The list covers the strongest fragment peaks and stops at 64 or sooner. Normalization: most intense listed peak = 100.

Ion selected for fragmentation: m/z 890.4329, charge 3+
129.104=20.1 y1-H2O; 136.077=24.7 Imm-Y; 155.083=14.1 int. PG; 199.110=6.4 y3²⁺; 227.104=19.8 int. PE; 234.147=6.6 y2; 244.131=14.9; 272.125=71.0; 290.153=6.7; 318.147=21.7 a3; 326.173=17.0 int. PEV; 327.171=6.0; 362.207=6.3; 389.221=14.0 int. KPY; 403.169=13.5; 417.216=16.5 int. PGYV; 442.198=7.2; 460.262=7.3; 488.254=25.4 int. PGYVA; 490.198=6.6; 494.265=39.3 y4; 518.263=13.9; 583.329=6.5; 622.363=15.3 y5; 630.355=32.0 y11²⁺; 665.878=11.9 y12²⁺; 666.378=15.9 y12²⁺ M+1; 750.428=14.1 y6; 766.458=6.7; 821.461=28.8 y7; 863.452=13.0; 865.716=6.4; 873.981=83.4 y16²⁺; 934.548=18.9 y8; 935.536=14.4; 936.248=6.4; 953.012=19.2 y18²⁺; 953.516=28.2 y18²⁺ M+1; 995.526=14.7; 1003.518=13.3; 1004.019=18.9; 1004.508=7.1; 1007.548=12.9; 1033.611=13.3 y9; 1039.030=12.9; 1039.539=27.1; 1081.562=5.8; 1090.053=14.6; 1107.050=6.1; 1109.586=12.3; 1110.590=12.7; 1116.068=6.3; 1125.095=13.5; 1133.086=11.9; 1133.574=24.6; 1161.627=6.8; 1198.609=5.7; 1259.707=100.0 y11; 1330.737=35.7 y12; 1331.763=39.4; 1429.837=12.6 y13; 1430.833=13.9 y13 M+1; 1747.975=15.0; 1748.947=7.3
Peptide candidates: {"DVMSTAC[+57.0215]GTPGYVAPEVLAQKPYSK": 0.90}
Modified residues: carbamidomethylation on C7 | Elemental formula: C117H185N29O38S2 | Error: -4.0 ppm | Intensity explained: 57% | Cleavages seen: 13 of 24 | Protein: Calcium/calmodulin-dependent protein kinase type 1D (CAMK1D, Q8IU85) | Organism: Homo sapiens

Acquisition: Sample from Homo sapiens. Fragmentation was done with HCD.